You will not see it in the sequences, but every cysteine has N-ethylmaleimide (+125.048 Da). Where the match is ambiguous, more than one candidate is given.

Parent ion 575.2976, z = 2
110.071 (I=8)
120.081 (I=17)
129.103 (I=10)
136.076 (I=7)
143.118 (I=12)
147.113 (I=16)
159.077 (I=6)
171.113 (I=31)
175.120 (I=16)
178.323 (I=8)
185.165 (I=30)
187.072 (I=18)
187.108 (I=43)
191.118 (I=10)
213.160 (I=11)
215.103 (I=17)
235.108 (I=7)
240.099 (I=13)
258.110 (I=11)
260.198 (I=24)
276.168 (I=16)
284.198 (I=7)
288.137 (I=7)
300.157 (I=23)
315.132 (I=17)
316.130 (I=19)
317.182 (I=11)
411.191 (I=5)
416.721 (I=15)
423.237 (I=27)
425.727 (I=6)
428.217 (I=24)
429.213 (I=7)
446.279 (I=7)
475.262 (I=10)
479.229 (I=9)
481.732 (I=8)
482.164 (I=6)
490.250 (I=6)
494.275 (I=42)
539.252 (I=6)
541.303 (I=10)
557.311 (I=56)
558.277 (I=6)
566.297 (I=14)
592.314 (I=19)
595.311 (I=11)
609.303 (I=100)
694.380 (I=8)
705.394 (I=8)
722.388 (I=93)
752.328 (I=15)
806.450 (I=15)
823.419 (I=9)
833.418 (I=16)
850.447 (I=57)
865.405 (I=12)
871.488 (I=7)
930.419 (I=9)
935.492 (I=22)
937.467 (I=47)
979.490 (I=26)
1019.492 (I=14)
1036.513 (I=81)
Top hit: LGEQLDAFTR
Probability: 99%
Also possible: none
Elemental formula: C50H80N14O17
Precursor error: -1.7 ppm
Intensity explained: 58%
Cleavages seen: 9 of 9
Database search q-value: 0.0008
Neutral mass: 1148.581 Da
Order taken from the database: none
Peak assignments:
120.081,imm. F
143.118,a2
159.077,internal-GE-28
171.113,b2
175.120,y1
187.072,internal-GE
240.099,internal-EQ-18
258.110,internal-EQ
276.168,y2
300.157,b3
315.132,internal-GEQ
411.191,b4-17
416.721,y7-18(2+)
423.237,y3
425.727,y7(2+)
428.217,b4
481.732,y8-17(2+)
490.250,y8(2+)
494.275,y4
541.303,b5
566.297,prec-18(2+)
609.303,y5
722.388,y6
833.418,y7-17
850.447,y7
979.490,y8
1019.492,y9-17
1036.513,y9

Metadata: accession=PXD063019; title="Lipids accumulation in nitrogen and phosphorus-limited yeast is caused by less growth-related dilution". The study covers Yarrowia lipolytica and Rhodotorula toruloides. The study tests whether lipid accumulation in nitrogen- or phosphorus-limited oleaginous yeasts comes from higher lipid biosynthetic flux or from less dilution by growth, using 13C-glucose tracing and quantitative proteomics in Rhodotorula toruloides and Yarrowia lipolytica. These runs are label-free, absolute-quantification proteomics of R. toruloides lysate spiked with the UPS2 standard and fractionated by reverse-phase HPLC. The sample: strain: IFO0880; material: cells; method: label-free data-dependent acquisition, Orbitrap Fusion Lumos. Proteins were proteolysed with trypsin. Method used for fragmentation: HCD.